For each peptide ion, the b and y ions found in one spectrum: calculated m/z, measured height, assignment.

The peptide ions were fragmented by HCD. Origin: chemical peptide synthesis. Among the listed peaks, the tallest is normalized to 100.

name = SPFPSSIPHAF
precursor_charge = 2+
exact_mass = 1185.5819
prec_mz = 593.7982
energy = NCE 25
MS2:
855.436 : 100 "y8+"
501.756 : 53 "y9++"
332.160 : 42 "b3+"
185.092 : 30 "b2+"
428.222 : 30 "y8++"
471.235 : 28 "y4+"
166.086 : 28 "y1+"
1002.504 : 19 "y9+"
475.740 : 18 "b9++"
511.259 : 17 "b10++"
758.383 : 15 "y7+"
550.282 : 10 "y10++"
584.319 : 9 "y5+"
716.361 : 7 "b7+"
1021.510 : 4 "b10+"
237.123 : 4 "y2+"
429.213 : 4 "b4+"
671.351 : 4 "y6+"
END

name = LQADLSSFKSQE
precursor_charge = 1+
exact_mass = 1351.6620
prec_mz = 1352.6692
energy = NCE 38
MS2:
242.150 : 100 "b2+"
428.214 : 51 "b4+"
491.246 : 33 "y4+"
313.187 : 21 "b3+"
363.151 : 9 "y3+"
541.298 : 6 "b5+"
276.119 : 6 "y2+"
638.314 : 4 "y5+"
1077.557 : 3 "b10+"
812.378 : 3 "y7+"
725.346 : 2 "y6+"
628.330 : 2 "b6+"
END

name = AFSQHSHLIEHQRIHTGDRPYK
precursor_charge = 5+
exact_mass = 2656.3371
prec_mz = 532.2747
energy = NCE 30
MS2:
742.054 : 100 "y18+++"
696.368 : 74 "y17+++"
219.113 : 64 "b2+"
818.919 : 46 "y13++"
583.976 : 44 "y14+++"
621.671 : 43 "y15+++"
875.461 : 31 "y14++"
147.113 : 31 "y1+"
503.267 : 30 "y12+++"
754.397 : 27 "y12++"
667.357 : 27 "y16+++"
735.378 : 25 "y6+"
546.282 : 22 "y13+++"
511.264 : 21 "b9++"
685.868 : 18 "y11++"
836.426 : 16 "y7+"
418.717 : 16 "y7++"
487.246 : 13 "y8++"
END

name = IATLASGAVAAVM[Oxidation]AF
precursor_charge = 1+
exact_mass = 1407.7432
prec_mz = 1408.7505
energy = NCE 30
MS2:
685.388 : 100 "b8+"
855.493 : 91 "b10+"
784.456 : 77 "b9+"
384.159 : 63 "y3+"
926.531 : 58 "b11+"
614.351 : 48 "b7+"
286.176 : 46 "b3+"
470.297 : 37 "b5+"
END

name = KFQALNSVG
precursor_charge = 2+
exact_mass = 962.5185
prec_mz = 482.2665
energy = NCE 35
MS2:
789.425 : 100 "b7+"
588.350 : 94 "b5+"
395.216 : 89 "b7++"
475.266 : 76 "b4+"
702.393 : 60 "b6+"
175.108 : 58 "y2+"
404.229 : 43 "b3+"
351.700 : 16 "b6++"
276.171 : 15 "b2+"
294.679 : 10 "b5++"
262.140 : 6 "y3+"
376.183 : 2 "y4+"
489.267 : 1 "y5+"
888.494 : 1 "b8+"
END

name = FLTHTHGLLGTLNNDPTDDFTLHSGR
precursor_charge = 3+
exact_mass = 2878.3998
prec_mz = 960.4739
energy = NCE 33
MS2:
1245.586 : 100 "y11+"
623.297 : 64 "y11++"
456.231 : 58 "y4+"
319.172 : 52 "y3+"
817.432 : 43 "y7+"
907.478 : 32 "b8+"
932.458 : 32 "y8+"
670.363 : 29 "y6+"
569.315 : 28 "y5+"
1020.562 : 24 "b9+"
1047.485 : 24 "y9+"
1148.533 : 22 "y10+"
589.819 : 19 "b11++"
539.296 : 17 "b10++"
454.243 : 17 "b8++"
794.394 : 17 "b7+"
232.140 : 13 "y2+"
600.314 : 13 "b5+"
1360.613 : 12 "y12+"
175.119 : 12 "y1+"
510.785 : 12 "b9++"
409.219 : 11 "y7++"
1634.828 : 11 "b15+"
737.373 : 11 "b6+"
261.160 : 10 "b2+"
1077.584 : 9 "b10+"
760.404 : 9 "b14++"
1178.632 : 8 "b11+"
817.918 : 8 "b15++"
499.266 : 8 "b4+"
1474.656 : 7 "y13+"
703.383 : 7 "b13++"
397.701 : 7 "b7++"
1588.699 : 6 "y14+"
1291.716 : 6 "b12+"
574.770 : 6 "y10++"
228.619 : 6 "y4++"
466.733 : 5 "y8++"
1140.554 : 5 "y21++"
524.246 : 5 "y9++"
1405.759 : 5 "b13+"
1519.802 : 4 "b14+"
680.810 : 4 "y12++"
646.362 : 4 "b12++"
335.685 : 4 "y6++"
794.853 : 4 "y14++"
362.207 : 3 "b3+"
930.430 : 2 "y17++"
1105.529 : 2 "b20++"
1259.607 : 2 "y23++"
1859.852 : 2 "y17+"
END

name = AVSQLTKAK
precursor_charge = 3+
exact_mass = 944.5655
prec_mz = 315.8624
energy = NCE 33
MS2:
447.293 : 100 "y4+"
218.150 : 93 "y2+"
560.377 : 92 "y5+"
147.113 : 63 "y1+"
346.245 : 58 "y3+"
171.113 : 27 "b2+"
775.467 : 12 "y7+"
688.435 : 9 "y6+"
END

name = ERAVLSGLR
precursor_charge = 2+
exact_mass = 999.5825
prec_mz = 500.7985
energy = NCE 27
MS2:
436.277 : 100 "y8++"
175.119 : 23 "y1+"
715.446 : 19 "y7+"
826.478 : 14 "b8+"
545.341 : 12 "y5+"
432.257 : 10 "y4+"
713.394 : 9 "b7+"
286.151 : 8 "b2+"
644.409 : 6 "y6+"
569.341 : 4 "b5+"
656.373 : 3 "b6+"
345.224 : 3 "y3+"
357.188 : 2 "b3+"
456.257 : 2 "b4+"
288.203 : 1 "y2+"
413.743 : 1 "b8++"
END

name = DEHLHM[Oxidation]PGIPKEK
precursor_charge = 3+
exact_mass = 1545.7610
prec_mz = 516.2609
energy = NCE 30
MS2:
501.303 : 100 "y4+"
768.461 : 79 "y7+"
390.161 : 59 "b6++"
632.279 : 51 "b5+"
467.198 : 50 "b8++"
384.734 : 44 "y7++"
316.643 : 43 "b5++"
147.113 : 41 "y1+"
779.314 : 30 "b6+"
251.155 : 23 "y4++"
382.136 : 17 "b3+"
458.252 : 16 "y8++"
671.409 : 13 "y6+"
276.155 : 13 "y2+"
523.740 : 7 "b9++"
651.853 : 6 "y11++"
526.781 : 6 "y9++"
1046.472 : 6 "b9+"
245.077 : 6 "b2+"
614.387 : 5 "y5+"
583.324 : 4 "y10++"
END

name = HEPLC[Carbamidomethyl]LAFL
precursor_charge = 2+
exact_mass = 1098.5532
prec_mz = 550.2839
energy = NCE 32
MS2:
821.397 : 100 "b7+"
279.170 : 66 "y2+"
637.276 : 48 "b5+"
750.360 : 44 "b6+"
319.142 : 30 "b5++"
375.684 : 17 "b6++"
132.102 : 17 "y1+"
968.466 : 14 "b8+"
267.109 : 14 "b2+"
477.246 : 13 "b4+"
411.202 : 7 "b7++"
350.207 : 4 "y3+"
END